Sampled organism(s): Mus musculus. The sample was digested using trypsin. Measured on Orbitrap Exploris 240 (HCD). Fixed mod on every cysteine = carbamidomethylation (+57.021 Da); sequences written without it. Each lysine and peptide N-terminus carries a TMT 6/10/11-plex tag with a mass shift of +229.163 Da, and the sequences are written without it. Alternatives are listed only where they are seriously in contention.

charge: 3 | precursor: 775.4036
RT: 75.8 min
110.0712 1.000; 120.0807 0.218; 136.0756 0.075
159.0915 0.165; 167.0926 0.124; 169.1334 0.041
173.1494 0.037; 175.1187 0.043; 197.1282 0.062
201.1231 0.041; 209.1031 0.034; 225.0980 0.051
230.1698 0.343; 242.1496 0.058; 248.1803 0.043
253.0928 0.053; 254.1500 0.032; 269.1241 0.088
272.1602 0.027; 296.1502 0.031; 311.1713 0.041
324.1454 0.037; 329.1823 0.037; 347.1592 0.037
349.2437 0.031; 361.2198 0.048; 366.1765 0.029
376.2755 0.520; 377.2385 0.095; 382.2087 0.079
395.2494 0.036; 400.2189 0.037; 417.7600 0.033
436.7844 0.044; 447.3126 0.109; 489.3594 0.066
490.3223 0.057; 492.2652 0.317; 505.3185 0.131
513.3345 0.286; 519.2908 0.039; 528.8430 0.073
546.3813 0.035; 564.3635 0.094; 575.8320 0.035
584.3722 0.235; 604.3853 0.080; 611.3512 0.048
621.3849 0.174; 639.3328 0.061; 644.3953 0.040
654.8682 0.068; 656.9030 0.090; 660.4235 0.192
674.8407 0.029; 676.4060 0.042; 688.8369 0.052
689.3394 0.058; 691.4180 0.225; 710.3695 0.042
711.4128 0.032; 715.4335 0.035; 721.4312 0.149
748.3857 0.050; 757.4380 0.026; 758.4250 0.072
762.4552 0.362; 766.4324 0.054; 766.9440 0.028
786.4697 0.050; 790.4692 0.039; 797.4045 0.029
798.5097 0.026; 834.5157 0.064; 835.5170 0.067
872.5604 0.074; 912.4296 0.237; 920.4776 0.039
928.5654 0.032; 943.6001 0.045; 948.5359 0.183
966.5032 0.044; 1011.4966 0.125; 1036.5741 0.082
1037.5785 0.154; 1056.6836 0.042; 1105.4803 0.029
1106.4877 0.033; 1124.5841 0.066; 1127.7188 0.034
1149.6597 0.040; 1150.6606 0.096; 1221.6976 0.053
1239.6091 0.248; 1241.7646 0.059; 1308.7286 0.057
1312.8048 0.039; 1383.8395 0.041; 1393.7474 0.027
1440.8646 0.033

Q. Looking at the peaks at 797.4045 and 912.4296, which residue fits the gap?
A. The two peaks differ by 115.0251; this matches aspartate (D), residue mass 115.0269.

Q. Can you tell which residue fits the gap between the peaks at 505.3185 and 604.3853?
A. The spacing of 99.0668 matches valine (V), whose residue mass is 99.0684.

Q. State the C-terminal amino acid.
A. Lysine, symbol K.

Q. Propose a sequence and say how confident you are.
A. FN[Deamidated]FASDVIDHWASVEK
Est. probability: 0.99
Lower-ranked matches: -

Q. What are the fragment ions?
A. Imm-H 110.0712, Imm-F 120.0807, Imm-W 159.0915, int(DH-CO) 225.0980, tag ion 230.1698, int(DH) 253.0928, int(HW-CO) 296.1502, int(HW) 324.1454, a1+ 349.2437, int(IDH) 366.1765, y1+ 376.2755, b1+ 377.2385, b2+ 492.2652, y2+ 505.3185, y3+ 604.3853, b3+ 639.3328, b10++ 688.8369, b10++ isotope 689.3394, y4+ 691.4180, b4+ 710.3695, y5+ 762.4552, b5+ 797.4045, b6+ 912.4296, y6+ 948.5359, b7+ 1011.4966, b8+ 1124.5841, b9+ 1239.6091

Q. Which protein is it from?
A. Acyl-coenzyme A synthetase ACSM2, mitochondrial (Acsm2, Q8K0L3), residues 44 to 59.